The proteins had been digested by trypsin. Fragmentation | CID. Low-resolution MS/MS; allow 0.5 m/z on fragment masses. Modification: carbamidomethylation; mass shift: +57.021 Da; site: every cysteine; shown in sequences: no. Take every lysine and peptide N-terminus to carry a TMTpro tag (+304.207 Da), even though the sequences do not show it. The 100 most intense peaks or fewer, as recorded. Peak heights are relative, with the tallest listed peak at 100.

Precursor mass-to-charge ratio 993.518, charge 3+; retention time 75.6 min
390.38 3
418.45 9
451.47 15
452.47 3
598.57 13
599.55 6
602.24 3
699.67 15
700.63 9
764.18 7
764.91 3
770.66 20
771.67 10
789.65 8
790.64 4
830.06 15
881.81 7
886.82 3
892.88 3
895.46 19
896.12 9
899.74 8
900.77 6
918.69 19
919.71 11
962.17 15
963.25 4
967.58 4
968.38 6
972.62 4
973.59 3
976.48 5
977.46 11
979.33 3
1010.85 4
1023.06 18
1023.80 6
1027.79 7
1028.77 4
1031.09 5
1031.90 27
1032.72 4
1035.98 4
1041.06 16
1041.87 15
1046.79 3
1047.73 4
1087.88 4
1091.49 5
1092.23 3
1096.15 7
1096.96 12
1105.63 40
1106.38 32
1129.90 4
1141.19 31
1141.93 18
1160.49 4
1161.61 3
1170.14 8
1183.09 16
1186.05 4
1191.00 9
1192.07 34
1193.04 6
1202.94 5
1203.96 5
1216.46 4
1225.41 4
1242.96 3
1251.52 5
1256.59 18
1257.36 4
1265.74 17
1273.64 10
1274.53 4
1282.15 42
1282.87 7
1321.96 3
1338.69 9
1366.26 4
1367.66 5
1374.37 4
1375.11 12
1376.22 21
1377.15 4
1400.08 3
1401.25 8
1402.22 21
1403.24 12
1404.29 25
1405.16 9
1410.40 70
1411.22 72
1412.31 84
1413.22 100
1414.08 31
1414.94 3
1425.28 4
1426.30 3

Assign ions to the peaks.
a1+	390.38
b1+	418.45
y1+	451.47
y1+ 13C	452.47
y2+	598.57
y2+ 13C	599.55
y3+	699.67
y3+ 13C	700.63
b10++	764.18
y4+	770.66
y4+ 13C	771.67
b4+	789.65
b4+ 13C	790.64
y5+	899.74
b5+	918.69
b5+ 13C	919.71
y6+	1027.79
b6+	1046.79
y7+ or b17++	1191.00
b7+	1202.94
y8+	1321.96

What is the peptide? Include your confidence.
INQEEQRPVQMMYQEATFK 0.99

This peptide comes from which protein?
Serpin B9 (SERPINB9, P50453), residues 187 to 205.

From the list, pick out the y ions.
y1, y2, y3, y4, y5, y6 and y8.